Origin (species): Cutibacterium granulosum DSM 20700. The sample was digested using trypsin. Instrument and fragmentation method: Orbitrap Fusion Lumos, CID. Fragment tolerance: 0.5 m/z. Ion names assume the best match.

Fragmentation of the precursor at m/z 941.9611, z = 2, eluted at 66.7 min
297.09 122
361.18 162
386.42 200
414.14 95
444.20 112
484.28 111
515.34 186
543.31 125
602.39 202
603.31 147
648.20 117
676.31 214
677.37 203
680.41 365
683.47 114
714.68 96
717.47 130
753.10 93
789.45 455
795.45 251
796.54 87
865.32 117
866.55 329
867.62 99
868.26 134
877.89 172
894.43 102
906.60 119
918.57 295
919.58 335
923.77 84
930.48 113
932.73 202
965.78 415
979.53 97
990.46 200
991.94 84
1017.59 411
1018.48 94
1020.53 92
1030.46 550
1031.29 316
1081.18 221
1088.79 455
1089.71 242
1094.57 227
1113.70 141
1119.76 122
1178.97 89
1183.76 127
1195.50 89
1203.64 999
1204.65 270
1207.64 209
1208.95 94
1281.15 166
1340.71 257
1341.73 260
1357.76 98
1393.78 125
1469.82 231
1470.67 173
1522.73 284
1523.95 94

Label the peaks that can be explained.
361.18 (y3), 676.31 (y5), 789.45 (y6), 918.57 (y7), 1017.59 (y8), 1088.79 (y9), 1203.64 (y10), 602.39 (y10^2+), 1340.71 (y11), 1469.82 (y12), 906.60 (y15^2+), 414.14 (b4), 543.31 (b5), 680.41 (b6), 795.45 (b7), 866.55 (b8), 1094.57 (b10), 1207.64 (b11), 1393.78 (b12), 1522.73 (b13), 515.34 (a5), 796.54 (b7 13C), 867.62 (b8 13C), 1018.48 (y8 13C), 1089.71 (y9 13C), 1204.65 (y10 13C), 1341.73 (y11 13C), 1470.67 (y12 13C)

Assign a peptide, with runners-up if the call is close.
AGWVEHDAVEIWESVR
Confidence in the match: confident, 99%

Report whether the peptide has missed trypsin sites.
The peptide contains none.

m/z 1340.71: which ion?
m/z: 1340.71 | Ion: y11 | Description: the last 11 residues (HDAVEIWESVR), charge 1+

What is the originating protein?
Glycerol kinase (glpK, A0A9X5LUC9), residues 43 to 58; the same sequence is also encoded elsewhere (other genes: 1).

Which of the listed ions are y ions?
y3, y5, y6, y7, y8, y9, y10, y11, y12 and y15.